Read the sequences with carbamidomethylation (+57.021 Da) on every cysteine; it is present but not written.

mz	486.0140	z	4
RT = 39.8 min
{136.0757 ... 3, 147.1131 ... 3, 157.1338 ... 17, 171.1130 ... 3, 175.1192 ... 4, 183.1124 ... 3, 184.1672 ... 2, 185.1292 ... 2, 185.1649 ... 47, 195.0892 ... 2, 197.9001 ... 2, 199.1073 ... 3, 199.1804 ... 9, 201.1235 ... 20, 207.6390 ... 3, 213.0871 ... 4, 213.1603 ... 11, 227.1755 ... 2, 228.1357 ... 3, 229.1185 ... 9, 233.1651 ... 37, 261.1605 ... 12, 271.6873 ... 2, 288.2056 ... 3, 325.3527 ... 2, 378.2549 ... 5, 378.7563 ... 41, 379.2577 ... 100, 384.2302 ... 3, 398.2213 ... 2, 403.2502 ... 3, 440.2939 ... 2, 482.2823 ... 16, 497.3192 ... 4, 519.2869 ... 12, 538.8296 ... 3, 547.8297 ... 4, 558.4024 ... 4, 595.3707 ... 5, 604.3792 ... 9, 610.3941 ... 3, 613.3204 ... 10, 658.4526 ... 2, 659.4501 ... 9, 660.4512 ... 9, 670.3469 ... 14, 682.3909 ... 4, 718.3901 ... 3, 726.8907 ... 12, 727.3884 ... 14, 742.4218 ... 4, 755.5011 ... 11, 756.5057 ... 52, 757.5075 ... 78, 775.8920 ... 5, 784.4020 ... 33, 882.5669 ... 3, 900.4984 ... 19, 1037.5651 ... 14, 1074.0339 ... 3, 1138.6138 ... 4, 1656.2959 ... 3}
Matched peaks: 175.1192 -> y1; 288.2056 -> y2; 482.2823 -> y4; 595.3707 -> y5; 900.4984 -> y8; 1037.5651 -> y9; 519.2869 -> y9²⁺; 1138.6138 -> y10; 613.3204 -> y11²⁺; 670.3469 -> y12²⁺; 726.8907 -> y13²⁺; 784.4020 -> y14²⁺; 261.1605 -> b2; 775.8920 -> y14-NH3²⁺; 233.1651 -> a2; 727.3884 -> y13²⁺ M+1
Candidate sequences:
  FLIDLNSTHGTFLGHIR (0.99)
Mods: none
Molecular formula: C89H137N25O24
Error: +0.0 ppm
Explained intensity: 29%
Bond coverage: 12 of 16
Source protein: Nuclear inhibitor of protein phosphatase 1 (PPP1R8, Q12972)

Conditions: The sample was sourced from Homo sapiens. Sample details: run type: fraction series; strain: MHCC97H; material: cells; health: hepatocellular carcinoma; method: Q Exactive, data-dependent LC-MS/MS; fraction: fraction 20. For these spectra the fragmentation method was HCD.